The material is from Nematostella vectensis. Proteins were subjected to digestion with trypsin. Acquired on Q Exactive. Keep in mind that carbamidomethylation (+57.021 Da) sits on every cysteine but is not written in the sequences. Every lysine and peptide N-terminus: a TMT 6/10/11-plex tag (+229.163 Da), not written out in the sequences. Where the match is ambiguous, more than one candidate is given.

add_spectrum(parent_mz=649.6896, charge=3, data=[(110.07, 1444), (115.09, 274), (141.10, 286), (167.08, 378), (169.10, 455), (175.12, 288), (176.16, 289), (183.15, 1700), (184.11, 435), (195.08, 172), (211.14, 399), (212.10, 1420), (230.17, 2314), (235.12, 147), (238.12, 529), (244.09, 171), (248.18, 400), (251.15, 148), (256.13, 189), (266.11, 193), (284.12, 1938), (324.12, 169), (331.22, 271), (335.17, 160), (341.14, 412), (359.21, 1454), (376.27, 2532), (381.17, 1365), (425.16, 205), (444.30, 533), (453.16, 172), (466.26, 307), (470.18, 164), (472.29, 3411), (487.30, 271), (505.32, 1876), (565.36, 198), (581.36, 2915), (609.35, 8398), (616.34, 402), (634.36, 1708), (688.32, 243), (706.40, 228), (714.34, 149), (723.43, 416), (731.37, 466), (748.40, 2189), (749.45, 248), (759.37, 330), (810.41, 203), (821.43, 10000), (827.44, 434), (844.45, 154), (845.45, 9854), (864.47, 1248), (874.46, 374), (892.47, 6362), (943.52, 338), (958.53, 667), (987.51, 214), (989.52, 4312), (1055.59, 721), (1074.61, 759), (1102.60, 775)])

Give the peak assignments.
821.43 -> b5, 845.45 -> y5, 609.35 -> b3, 892.47 -> b6, 989.52 -> b7, 472.29 -> b2, 581.36 -> a3, 376.27 -> y1, 230.17 -> intact tag, 748.40 -> y4, 284.12 -> PDA internal, 505.32 -> y2, 634.36 -> y3, 183.15 -> PL-28 internal, 359.21 -> b1, 110.07 -> immonium H, 212.10 -> PN internal, 381.17 -> PDAP internal, 864.47 -> a6, 1102.60 -> b8, 1074.61 -> a8, 1055.59 -> y7, 958.53 -> y6, 444.30 -> a2, 731.37 -> y4-17, 169.10 -> AP internal, 184.11 -> PN-28 internal, 827.44 -> y5-18, 341.14 -> PNE internal, 616.34 -> y3-18, 211.14 -> PL internal, 874.46 -> b6-18, 141.10 -> AP-28 internal, 487.30 -> y2-18, 331.22 -> a1, 706.40 -> b4, 244.09 -> NE internal, 470.18 -> PNEE internal, 251.15 -> LH internal, 235.12 -> HP internal

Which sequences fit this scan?
ELHPDAPLPNEEK
Estimated confidence: almost certain

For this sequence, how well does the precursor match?
The m/z calculates to 649.6911, so the error is -2.3 ppm.

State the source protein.
Uncharacterized protein (NEMVEDRAFT_v1g50978, A7S9K2), residues 235 to 247.